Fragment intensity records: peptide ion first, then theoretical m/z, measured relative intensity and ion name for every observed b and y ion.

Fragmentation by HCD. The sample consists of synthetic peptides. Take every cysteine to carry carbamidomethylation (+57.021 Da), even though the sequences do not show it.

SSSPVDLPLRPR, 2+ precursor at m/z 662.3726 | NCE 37
1. 175.07 : 60 b2+
2. 175.12 : 150 y1+
3. 262.10 : 20 b3+
4. 272.17 : 170 y2+
5. 359.16 : 20 b4+
6. 376.25 : 1000 y6++
7. 428.27 : 30 y3+
8. 433.76 : 50 y7++
9. 458.22 : 20 b5+
10. 483.30 : 20 y8++
11. 531.82 : 360 y9++
12. 541.36 : 20 y4+
13. 573.25 : 40 b6+
14. 575.34 : 150 y10++
15. 618.86 : 60 y11++
16. 638.41 : 310 y5+
17. 751.49 : 210 y6+
18. 866.52 : 110 y7+
19. 965.59 : 60 y8+
20. 1052.57 : 30 b10+
21. 1062.64 : 80 y9+
22. 1149.63 : 20 b11+

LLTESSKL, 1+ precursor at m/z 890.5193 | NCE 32
1. 227.18 : 820 b2+
2. 260.20 : 620 y2+
3. 328.22 : 470 b3+
4. 347.23 : 490 y3+
5. 434.26 : 1000 y4+
6. 457.27 : 280 b4+
7. 544.30 : 140 b5+
8. 563.30 : 400 y5+
9. 664.35 : 810 y6+
10. 759.42 : 390 b7+
11. 777.44 : 480 y7+

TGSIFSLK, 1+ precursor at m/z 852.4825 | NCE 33
1. 147.11 : 300 y1+
2. 159.08 : 80 b2+
3. 246.11 : 590 b3+
4. 260.20 : 230 y2+
5. 347.23 : 980 y3+
6. 359.19 : 310 b4+
7. 494.30 : 1000 y4+
8. 506.26 : 110 b5+
9. 593.29 : 130 b6+
10. 607.38 : 200 y5+
11. 694.41 : 110 y6+
12. 706.38 : 100 b7+
13. 751.43 : 50 y7+

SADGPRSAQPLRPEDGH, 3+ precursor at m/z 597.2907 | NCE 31
1. 156.08 : 685 y1+
2. 159.08 : 123 b2+
3. 213.10 : 466 y2+
4. 274.10 : 41 b3+
5. 328.13 : 55 y3+
6. 371.68 : 14 b8++
7. 435.71 : 55 b9++
8. 460.73 : 137 y8++
9. 524.76 : 14 y9++
10. 554.22 : 110 y5+
11. 560.28 : 14 y10++
12. 584.28 : 27 b6+
13. 618.83 : 137 b12++
14. 667.35 : 27 b13++
15. 681.85 : 151 y12++
16. 730.37 : 55 y13++
17. 731.87 : 82 b14++
18. 742.35 : 68 b8+
19. 758.88 : 137 y14++
20. 789.39 : 877 b15++
21. 816.40 : 206 y15++
22. 817.90 : 1000 b16++
23. 823.41 : 41 y7+
24. 851.92 : 41 y16++
25. 870.41 : 137 b9+
26. 920.46 : 178 y8+

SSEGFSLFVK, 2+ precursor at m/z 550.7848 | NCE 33
1. 147.11 : 350 y1+
2. 175.07 : 570 b2+
3. 246.18 : 270 y2+
4. 304.11 : 30 b3+
5. 361.14 : 50 b4+
6. 370.72 : 30 y6++
7. 393.25 : 410 y3+
8. 506.33 : 160 y4+
9. 507.27 : 20 y9++
10. 508.20 : 20 b5+
11. 593.37 : 470 y5+
12. 740.43 : 230 y6+
13. 797.46 : 1000 y7+
14. 926.50 : 470 y8+
15. 1013.53 : 50 y9+

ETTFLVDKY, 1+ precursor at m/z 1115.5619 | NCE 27
1. 231.10 : 54 b2+
2. 310.18 : 452 y2+
3. 332.15 : 280 b3+
4. 425.20 : 538 y3+
5. 479.21 : 688 b4+
6. 524.27 : 624 y4+
7. 592.30 : 1000 b5+
8. 637.36 : 527 y5+
9. 691.37 : 495 b6+
10. 784.42 : 194 y6+
11. 806.39 : 269 b7+
12. 885.47 : 183 y7+
13. 934.49 : 194 b8+
14. 986.52 : 54 y8+